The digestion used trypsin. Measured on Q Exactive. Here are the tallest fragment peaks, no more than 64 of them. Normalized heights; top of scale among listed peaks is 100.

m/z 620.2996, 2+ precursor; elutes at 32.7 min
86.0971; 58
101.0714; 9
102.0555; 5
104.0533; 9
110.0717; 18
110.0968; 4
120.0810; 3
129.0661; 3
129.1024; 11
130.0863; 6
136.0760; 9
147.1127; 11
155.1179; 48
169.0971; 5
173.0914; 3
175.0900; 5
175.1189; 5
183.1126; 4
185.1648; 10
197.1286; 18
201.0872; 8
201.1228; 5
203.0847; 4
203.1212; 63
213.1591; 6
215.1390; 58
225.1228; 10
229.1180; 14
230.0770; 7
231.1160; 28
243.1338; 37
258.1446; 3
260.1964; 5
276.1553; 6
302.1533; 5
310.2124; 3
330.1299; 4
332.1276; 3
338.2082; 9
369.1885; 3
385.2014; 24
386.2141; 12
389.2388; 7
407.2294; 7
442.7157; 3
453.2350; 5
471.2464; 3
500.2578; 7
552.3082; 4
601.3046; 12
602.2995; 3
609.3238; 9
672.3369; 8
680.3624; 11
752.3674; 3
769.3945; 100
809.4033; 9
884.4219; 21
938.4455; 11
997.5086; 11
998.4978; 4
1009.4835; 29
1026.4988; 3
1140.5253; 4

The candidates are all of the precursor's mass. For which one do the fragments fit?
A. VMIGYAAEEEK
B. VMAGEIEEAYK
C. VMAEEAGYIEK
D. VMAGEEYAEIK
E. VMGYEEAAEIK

Answer: C (VMAEEAGYIEK). Tally of matched b and y ions: 5 for A, 7 for B, 12 for C, 8 for D and 6 for E.

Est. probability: 0.99
Fragment annotation: L/I immonium at 86.0971, E immonium at 102.0555, M immonium at 104.0533, y1-H2O at 129.1024, y1-NH3 at 130.0863, Y immonium at 136.0760, y1 at 147.1127, a2 at 203.1212, b2 at 231.1160, y2-H2O at 258.1446, y2 at 276.1553, b3 at 302.1533, AEE internal at 330.1299, MAE internal at 332.1276, y3 at 389.2388, y4 at 552.3082, y5 at 609.3238, y6 at 680.3624, y7 at 809.4033, y8 at 938.4455, y9 at 1009.4835, y10 at 1140.5253
Looks chimeric with: ELLDPATNPNR, 2+, precursor 620.32. Ions: y1 at 175.1189, b2 at 243.1338, y3 at 386.2141, b4 at 471.2464, y4 at 500.2578, y5 at 601.3046, y7 at 769.3945, y8 at 884.4219, y9 at 997.5086